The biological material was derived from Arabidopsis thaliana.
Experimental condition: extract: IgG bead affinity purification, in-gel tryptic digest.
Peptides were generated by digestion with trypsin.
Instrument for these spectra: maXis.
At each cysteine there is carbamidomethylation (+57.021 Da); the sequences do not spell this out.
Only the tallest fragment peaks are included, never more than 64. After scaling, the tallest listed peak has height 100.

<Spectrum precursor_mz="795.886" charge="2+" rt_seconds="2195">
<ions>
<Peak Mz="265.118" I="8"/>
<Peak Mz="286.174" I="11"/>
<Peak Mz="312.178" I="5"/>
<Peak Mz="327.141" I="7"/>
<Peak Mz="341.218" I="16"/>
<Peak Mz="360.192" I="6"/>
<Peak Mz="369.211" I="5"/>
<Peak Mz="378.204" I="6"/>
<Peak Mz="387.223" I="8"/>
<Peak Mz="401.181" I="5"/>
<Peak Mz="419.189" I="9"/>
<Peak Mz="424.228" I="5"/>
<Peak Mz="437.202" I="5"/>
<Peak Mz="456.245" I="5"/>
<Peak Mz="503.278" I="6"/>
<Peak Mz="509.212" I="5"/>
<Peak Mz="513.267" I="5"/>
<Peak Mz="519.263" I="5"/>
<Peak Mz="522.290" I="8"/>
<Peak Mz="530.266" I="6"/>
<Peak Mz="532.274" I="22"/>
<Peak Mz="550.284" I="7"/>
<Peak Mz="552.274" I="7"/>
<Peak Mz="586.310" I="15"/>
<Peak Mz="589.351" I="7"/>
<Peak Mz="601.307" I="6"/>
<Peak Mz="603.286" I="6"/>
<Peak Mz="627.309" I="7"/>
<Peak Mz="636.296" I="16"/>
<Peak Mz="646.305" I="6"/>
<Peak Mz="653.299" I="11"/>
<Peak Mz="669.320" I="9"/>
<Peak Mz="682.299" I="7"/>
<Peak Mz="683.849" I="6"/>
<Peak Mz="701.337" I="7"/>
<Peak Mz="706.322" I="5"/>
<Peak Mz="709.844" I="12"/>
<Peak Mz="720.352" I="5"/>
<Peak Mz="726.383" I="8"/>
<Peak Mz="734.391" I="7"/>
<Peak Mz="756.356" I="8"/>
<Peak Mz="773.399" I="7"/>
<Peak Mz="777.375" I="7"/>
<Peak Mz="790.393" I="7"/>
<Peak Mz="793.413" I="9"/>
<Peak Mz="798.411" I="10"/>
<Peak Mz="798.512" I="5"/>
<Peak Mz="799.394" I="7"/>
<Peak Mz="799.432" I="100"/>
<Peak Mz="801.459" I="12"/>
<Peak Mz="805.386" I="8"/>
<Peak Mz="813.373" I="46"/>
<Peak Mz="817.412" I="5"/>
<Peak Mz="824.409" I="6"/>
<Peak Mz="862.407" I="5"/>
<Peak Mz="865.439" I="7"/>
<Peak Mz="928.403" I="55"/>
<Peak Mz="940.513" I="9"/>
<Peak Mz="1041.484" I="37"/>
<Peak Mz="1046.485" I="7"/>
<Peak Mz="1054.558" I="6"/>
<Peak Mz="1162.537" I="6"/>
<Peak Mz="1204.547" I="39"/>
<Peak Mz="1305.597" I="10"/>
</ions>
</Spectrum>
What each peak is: int TY 265.118; b3 286.174; y2 312.178; int LTY-H2O 360.192; b4-H2O 369.211; int LTY 378.204; b4 387.223; a5 522.290; b5-H2O 532.274; b5 550.284; y11++ 653.299; y5 669.320; y12-NH3++ 701.337; y12++ 709.844; y6 756.356; y7 813.373; b8-H2O 817.412; y8 928.403; y9 1041.484; y10 1204.547; y11 1305.597
Best candidate: TALTYIDGSGNWHR
Reliability: near certain, 99%
Not ruled out: -
Elemental formula: C70H103N21O22
Calculated monoisotopic mass: 1589.7587 Da
Order not shown by the fragments: T1-A2, G10-W12, H13-R14